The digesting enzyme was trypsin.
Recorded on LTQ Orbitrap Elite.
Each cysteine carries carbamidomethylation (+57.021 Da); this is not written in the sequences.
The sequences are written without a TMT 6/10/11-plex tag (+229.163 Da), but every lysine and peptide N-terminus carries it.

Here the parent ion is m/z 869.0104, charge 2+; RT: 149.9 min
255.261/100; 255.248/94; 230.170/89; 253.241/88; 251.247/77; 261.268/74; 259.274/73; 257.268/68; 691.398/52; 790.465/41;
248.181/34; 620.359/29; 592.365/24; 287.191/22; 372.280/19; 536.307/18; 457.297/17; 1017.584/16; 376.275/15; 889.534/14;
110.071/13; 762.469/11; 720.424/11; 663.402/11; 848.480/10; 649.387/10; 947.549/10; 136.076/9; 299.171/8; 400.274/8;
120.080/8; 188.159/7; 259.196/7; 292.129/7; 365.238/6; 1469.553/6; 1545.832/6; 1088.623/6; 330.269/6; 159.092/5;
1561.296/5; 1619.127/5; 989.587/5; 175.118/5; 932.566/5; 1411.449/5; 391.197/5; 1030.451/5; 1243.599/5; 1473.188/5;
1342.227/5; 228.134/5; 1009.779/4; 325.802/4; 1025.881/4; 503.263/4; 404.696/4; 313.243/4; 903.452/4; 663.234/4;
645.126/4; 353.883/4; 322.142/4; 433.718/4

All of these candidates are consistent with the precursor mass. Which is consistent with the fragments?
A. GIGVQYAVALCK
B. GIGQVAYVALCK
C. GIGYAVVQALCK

C, i.e. GIGYAVVQALCK.

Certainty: secure
Identified fragments: immonium Y at 136.076; tag ion at 230.170; a1 at 259.196; b1 at 287.191; GYA internal at 292.129; VQA internal at 299.171; a2 at 372.280; y1 at 376.275; GYAV internal at 391.197; b2 at 400.274; b3 at 457.297; y2 at 536.307; a4 at 592.365; b4 at 620.359; y3 at 649.387; a5 at 663.402; b5 at 691.398; y4 at 720.424; a6 at 762.469; b6 at 790.465; y5 at 848.480; b7 at 889.534; y6 at 947.549; b8 at 1017.584; b9 at 1088.623